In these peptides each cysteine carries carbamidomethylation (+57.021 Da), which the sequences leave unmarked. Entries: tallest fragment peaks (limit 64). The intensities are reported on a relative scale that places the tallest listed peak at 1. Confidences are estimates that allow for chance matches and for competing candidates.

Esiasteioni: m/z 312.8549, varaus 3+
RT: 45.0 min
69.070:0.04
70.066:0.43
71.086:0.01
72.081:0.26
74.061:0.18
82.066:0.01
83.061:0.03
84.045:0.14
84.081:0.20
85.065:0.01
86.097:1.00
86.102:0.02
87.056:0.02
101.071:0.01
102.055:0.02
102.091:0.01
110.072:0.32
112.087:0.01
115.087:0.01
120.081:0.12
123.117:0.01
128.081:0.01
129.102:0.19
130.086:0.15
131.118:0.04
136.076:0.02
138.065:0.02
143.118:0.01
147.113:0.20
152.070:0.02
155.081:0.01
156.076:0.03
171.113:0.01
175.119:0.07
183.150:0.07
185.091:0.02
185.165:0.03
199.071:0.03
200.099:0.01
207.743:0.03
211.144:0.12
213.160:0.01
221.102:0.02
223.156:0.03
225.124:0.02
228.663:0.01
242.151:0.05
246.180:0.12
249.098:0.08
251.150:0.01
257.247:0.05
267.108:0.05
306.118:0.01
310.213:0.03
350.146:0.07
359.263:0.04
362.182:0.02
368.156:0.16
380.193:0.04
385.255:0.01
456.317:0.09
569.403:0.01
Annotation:
70.066 imm(P)
72.081 imm(V)
74.061 y1++
84.045 imm(E-H2O)
84.081 imm(K-NH3)
86.097 imm(L/I)
102.055 imm(E)
110.072 imm(H)
129.102 y1-H2O
130.086 y1-NH3
147.113 y1
183.150 IP-CO internal
185.165 LV-CO internal
211.144 IP internal
213.160 LV internal
223.156 HI-CO internal
228.663 y4++
246.180 y2
249.098 EH-H2O internal
251.150 HI internal
267.108 EH internal
310.213 PLV internal
350.146 b3-H2O
359.263 y3
362.182 EHI-H2O internal
368.156 b3
380.193 EHI internal
456.317 y4
569.403 y5
First choice: TEHIPLVK [0.99]
Modified residues: none
Chemical formula: C43H73N11O12
Matched intensity: 84%
Bonds covered: 5 of 7
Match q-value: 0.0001
Protein's organism: Taeniopygia guttata
Order not fixed by the main ion series: T1-H3

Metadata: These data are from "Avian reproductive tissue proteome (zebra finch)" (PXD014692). Organism of origin: Taeniopygia guttata. Sample details: run type: fraction series; extract: RIPA buffer protein extract, SDS-PAGE in-gel tryptic digest. Proteins were digested with trypsin. Spectra were recorded on Q Exactive using HCD fragmentation.